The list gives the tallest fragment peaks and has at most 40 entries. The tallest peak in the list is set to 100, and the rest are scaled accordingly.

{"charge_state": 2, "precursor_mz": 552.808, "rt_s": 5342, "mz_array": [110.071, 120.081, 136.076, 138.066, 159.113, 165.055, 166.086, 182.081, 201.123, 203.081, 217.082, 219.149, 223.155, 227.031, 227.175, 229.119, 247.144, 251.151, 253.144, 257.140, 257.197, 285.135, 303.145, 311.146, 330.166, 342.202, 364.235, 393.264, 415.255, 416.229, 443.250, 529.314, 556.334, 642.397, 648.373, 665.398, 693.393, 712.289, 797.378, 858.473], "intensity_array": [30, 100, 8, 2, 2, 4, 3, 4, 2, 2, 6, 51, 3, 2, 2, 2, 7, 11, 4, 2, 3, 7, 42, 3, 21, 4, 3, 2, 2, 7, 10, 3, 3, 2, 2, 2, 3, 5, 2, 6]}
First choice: FVTDLLLHF 99%
PTMs: none | Calculated monoisotopic mass: 1103.6015 Da | Intensity explained: 85% | Bond coverage: 6 of 8 | Organism: Homo sapiens
Ion assignments:
120.081  F immonium
219.149  a2
303.145  y2
110.071  H immonium
330.166  int. TDL
251.151  int. LH
443.250  int. TDLL
247.144  b2
285.135  y2-H2O
416.229  y3
217.082  int. TD
858.473  y7
342.202  int. DLL
223.155  int. LH-CO
166.086  y1
529.314  y4
364.235  int. LLH
229.119  int. DL
201.123  int. VT
227.175  int. LL
642.397  y5

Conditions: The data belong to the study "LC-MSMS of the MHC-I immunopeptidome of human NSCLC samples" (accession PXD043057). The analysed material came from Homo sapiens. Experimental condition: material: lung tumor tissue; clinical group: non-small cell lung carcinoma; extract: MHC class I immunoprecipitation (W6/32), eluted peptides. Protease treatment was omitted before the peptides were measured. Analysis was carried out on orbitrap.